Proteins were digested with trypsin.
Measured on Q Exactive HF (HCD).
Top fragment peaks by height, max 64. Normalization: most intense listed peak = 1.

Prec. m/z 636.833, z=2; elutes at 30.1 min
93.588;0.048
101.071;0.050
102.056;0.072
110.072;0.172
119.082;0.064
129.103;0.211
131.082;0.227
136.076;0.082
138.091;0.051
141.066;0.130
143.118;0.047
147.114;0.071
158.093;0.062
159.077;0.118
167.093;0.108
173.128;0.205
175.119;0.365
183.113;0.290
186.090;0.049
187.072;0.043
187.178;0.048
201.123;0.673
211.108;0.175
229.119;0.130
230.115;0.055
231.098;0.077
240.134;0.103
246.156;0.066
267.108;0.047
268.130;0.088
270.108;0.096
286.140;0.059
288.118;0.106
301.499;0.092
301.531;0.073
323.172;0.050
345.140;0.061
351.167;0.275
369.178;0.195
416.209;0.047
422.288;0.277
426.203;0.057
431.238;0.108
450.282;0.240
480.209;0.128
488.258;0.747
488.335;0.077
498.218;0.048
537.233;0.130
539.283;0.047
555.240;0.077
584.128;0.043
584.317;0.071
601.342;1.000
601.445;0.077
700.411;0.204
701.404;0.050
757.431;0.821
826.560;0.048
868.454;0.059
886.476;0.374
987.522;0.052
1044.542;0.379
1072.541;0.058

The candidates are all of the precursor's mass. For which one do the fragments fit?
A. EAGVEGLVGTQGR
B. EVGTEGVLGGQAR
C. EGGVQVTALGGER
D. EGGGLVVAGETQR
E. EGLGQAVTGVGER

B.

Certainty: very strong
Ion assignments: 101.071 immonium Q | 102.056 a1 | 131.082 internal GT-CO | 141.066 internal GT-H2O | 158.093 y1-NH3 | 159.077 internal GT | 175.119 y1 | 187.072 internal EG | 201.123 a2 | 211.108 b2-H2O | 229.119 b2 | 231.098 internal TE | 246.156 y2 | 268.130 b3-H2O | 270.108 internal GTE-H2O | 286.140 b3 | 288.118 internal GTE | 345.140 internal GTEG | 369.178 b4-H2O | 431.238 y4 | 488.258 y5 | 498.218 b5-H2O | 555.240 b6-H2O | 584.317 y6-NH3 | 601.342 y6 | 700.411 y7 | 757.431 y8 | 886.476 y9 | 987.522 y10 | 1044.542 y11